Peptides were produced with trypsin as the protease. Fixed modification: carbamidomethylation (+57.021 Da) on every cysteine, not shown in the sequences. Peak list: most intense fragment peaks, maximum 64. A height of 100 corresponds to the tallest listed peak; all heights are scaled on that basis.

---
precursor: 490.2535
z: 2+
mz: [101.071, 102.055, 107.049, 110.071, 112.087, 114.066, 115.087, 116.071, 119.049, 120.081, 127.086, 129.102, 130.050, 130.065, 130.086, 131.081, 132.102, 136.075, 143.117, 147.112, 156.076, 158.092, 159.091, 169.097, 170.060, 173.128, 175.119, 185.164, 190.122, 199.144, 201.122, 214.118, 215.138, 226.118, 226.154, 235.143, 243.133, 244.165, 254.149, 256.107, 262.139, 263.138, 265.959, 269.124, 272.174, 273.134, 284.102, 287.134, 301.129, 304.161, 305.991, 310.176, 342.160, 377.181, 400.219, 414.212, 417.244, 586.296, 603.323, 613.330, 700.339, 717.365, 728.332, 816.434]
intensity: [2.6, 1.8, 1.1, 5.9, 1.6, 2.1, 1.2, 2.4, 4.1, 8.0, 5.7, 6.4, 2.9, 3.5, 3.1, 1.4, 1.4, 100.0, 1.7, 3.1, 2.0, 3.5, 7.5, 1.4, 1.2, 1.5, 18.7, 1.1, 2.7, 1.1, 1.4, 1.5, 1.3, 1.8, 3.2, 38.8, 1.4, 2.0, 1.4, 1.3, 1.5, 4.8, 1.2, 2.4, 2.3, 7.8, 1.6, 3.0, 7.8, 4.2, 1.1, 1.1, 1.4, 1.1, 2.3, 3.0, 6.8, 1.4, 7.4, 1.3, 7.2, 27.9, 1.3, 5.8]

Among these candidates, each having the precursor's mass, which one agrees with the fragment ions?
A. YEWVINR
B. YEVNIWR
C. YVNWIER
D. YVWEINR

Option C, YVNWIER.

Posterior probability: 99%
Peak assignments: {"y1": 175.119, "y2": 304.161, "y3": 417.244, "y4": 603.323, "y5": 717.365, "y6": 816.434, "b2": 263.138, "b3": 377.181, "y1-NH3": 158.092, "y2-NH3": 287.134, "y3-NH3": 400.219, "y4-NH3": 586.296, "y5-NH3": 700.339, "a2": 235.143, "int VN": 214.118, "int IE-CO": 215.138, "int IE": 243.133, "int NW-CO": 273.134, "int NW": 301.129, "int NWI": 414.212, "E immonium": 102.055, "R-NH3 immonium": 112.087, "Y immonium": 136.075, "W immonium": 159.091}